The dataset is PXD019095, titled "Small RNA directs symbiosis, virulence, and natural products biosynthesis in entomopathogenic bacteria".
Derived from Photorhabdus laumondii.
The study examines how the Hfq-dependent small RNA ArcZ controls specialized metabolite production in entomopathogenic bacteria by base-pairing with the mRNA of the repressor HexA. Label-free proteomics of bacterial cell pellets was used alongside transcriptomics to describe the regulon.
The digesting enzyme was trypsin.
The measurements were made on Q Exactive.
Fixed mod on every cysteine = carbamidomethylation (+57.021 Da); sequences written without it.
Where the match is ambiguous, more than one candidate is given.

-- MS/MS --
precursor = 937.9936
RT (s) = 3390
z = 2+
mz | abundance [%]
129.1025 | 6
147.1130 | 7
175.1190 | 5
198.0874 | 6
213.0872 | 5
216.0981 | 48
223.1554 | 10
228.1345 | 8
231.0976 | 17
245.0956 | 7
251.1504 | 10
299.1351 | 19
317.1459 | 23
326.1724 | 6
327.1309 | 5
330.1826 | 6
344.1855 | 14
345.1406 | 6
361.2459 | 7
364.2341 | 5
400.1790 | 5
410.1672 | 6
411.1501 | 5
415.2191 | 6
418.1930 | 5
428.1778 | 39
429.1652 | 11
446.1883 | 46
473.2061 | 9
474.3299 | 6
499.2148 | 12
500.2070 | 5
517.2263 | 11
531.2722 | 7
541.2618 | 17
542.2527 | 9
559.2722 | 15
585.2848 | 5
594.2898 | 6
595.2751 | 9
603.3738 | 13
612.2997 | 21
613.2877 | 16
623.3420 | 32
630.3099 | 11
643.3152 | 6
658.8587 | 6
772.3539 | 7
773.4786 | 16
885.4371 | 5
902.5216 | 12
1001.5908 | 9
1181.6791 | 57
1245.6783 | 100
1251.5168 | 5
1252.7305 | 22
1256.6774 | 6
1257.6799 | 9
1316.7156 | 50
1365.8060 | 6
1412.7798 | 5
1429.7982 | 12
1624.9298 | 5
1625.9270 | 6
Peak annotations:
| m/z | ion |
|---|---|
| 1245.68 | y(11)+ |
| 1181.68 | y(11)-CH4SO+ |
| 1316.72 | y(12)+ |
| 216.10 | b(2)+ |
| 446.19 | b(4)+ |
| 428.18 | b(4)-H2O+ |
| 623.34 | y(11)++ |
| 317.15 | b(3)+ |
| 1252.73 | y(12)-CH4SO+ |
| 612.30 | b(6)-H2O+ |
| 299.14 | b(3)-H2O+ |
| 231.10 | int. TE |
| 541.26 | b(5)-H2O+ |
| 613.29 | b(6)-NH3+ |
| 773.48 | y(7)+ |
| 559.27 | b(5)+ |
| 344.19 | int. TEI |
| 603.37 | y(5)+ |
| 902.52 | y(8)+ |
| 1429.80 | y(13)+ |
| 429.17 | b(4)-NH3+ |
| 630.31 | b(6)+ |
| 1001.59 | y(9)+ |
| 473.21 | int. PM[Oxidation]VE |
| 245.10 | int. PM[Oxidation] |
| 531.27 | a(5)+ |
| 147.11 | y(1)+ |
| 361.25 | y(3)+ |
| 1365.81 | y(13)-CH4SO+ |
| 326.17 | int. TEI-H2O |
| 345.14 | int. NTE |
| 658.86 | y(12)++ |
| 415.22 | int. TEIA |
| 474.33 | y(4)+ |
| 129.10 | y(1)-H2O+ |
| 198.09 | b(2)-H2O+ |
| 643.32 | int. PM[Oxidation]VEGI |
| 213.09 | int. TE-H2O |
| 1412.78 | y(13)-NH3+ |
| 418.19 | a(4)+ |
| 327.13 | int. NTE-H2O |
Candidates:
* TNTEIAPM[Oxidation]VEGIELTLK 99%
Chemical formula: C81H139N19O29S
Error: +1.0 ppm
Explained intensity: 82%
Source protein: Protein GrpE (grpE, Q7N1U7)
Location: 111-127
Observed mass: 1873.973 Da
Residues whose order the peaks leave open: T1-N2, P7-M8, G11-I12, T15-L16